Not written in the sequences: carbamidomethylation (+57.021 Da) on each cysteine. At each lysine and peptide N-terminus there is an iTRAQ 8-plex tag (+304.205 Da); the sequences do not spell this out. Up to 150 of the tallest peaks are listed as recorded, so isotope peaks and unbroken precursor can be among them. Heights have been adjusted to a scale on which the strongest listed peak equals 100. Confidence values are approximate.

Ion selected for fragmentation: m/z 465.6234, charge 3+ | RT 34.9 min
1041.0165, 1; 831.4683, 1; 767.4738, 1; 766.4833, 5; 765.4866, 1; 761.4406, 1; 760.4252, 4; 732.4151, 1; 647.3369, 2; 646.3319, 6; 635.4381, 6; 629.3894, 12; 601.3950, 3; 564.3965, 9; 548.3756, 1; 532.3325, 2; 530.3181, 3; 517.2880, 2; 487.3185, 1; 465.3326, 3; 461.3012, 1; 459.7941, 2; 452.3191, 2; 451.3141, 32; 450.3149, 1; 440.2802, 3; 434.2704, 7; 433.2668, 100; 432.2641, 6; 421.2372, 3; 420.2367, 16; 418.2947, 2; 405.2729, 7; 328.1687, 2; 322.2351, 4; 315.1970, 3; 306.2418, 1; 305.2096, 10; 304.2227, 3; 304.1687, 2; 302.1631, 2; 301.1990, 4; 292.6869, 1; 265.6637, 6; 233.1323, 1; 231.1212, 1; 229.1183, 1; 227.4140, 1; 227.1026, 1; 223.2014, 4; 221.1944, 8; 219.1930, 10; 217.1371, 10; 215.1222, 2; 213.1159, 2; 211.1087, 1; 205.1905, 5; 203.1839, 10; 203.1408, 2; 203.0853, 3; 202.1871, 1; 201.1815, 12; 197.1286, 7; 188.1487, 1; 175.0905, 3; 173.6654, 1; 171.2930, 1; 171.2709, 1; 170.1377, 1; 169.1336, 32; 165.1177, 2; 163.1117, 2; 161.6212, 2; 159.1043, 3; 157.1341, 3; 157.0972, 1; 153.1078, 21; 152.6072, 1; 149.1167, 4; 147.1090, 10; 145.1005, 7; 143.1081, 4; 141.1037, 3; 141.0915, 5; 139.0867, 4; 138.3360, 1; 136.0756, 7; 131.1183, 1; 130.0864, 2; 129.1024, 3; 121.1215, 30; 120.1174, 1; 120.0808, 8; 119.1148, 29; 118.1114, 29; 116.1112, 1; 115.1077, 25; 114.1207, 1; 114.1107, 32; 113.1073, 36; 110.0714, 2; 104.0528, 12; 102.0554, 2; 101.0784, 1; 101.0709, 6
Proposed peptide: QPVMAIK, very strong, 99%
Modified residues: only the fixed ones
Explained intensity: 57%
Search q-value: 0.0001
Source protein: Replication protein A subunit (RPA1, A0A452G6Q8)
Protein's organism: Capra hircus
Neutral mass: 1393.848 Da
Residues whose order the peaks leave open: none
Assignments: Imm-Q (101.0709) | Imm-M (104.0528) | tag reporter (113.1073) | tag reporter (114.1107) | tag reporter (114.1207) | tag reporter (115.1077) | tag reporter (116.1112) | tag reporter (118.1114) | tag reporter (119.1148) | tag reporter (120.1174) | tag reporter (121.1215) | whole tag (305.2096) | internal PVM (328.1687) | a1 (405.2729) | b1 (433.2668) | b1 iso1 (434.2704) | y1 (451.3141) | y1 iso1 (452.3191) | b2 (530.3181) | y2 (564.3965) | a3 (601.3950) | b3 (629.3894) | y3 (635.4381) | b4 (760.4252) | y4 (766.4833) | b5 (831.4683)

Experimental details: Sample origin: Capra hircus. The sample: strain: Anhui white goat; material: ovary; itraq mix: prepubertal and pubertal ovaries. Enzyme: trypsin. Instrument = Q Exactive HF.